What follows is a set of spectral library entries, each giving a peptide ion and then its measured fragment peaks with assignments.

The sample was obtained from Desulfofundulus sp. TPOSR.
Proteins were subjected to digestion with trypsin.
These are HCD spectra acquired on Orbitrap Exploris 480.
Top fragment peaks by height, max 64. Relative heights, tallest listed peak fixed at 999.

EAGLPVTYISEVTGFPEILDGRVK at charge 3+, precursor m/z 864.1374
1111.107 [999]
1110.616 [567] "y20(2+)"
258.110 [463] "b3"
1026.600 [442] "y9"
343.199 [267] "a4"
1331.740 [238] "y12"
1012.546 [205] "y18(2+)"
1230.686 [197] "y11"
574.326 [191] "y5"
212.105 [189]
459.306 [181] "y4"
298.178 [177] "internal-PVT"
183.077 [176] "b2-18"
325.187 [175]
129.103 [175] "y1-18"
169.135 [169] "internal-PV-28"
197.130 [144] "internal-PV"
962.019 [135] "y17(2+)"
120.081 [133] "imm F"
687.424 [123] "y6"
1647.881 [121] "y15 iso1"
461.242 [117] "internal-PVTY"
741.068 [110]
880.484 [110] "y16(2+)"
824.445 [107] "y15(2+) iso1"
1646.874 [106] "y15"
173.094 [100] "a2"
1299.679 [97]
143.119 [96]
889.474 [93]
199.145 [91]
371.195 [90] "b4"
842.787 [82]
1173.659 [82] "y10"
443.233 [81]
240.100 [81] "b3-18"
1200.635 [78]
1196.655 [76]
201.088 [75] "b2"
513.801 [75] "y9(2+)"
999.519 [73]
768.365 [67]
1088.561 [66]
1147.117 [66]
615.844 [65] "y11(2+)"
171.151 [64]
1069.621 [63]
890.466 [63]
1151.533 [63]
123.460 [61]
806.423 [60]
136.077 [60] "imm Y"
1103.558 [60]
765.752 [58]
884.423 [58]
1431.789 [57]
688.418 [56]
790.406 [56]
1148.626 [56]
823.941 [55] "y15(2+)"
1560.854 [55]
714.398 [55]
1047.559 [54]
650.356 [53] "b7-18"
Confidence: 0.99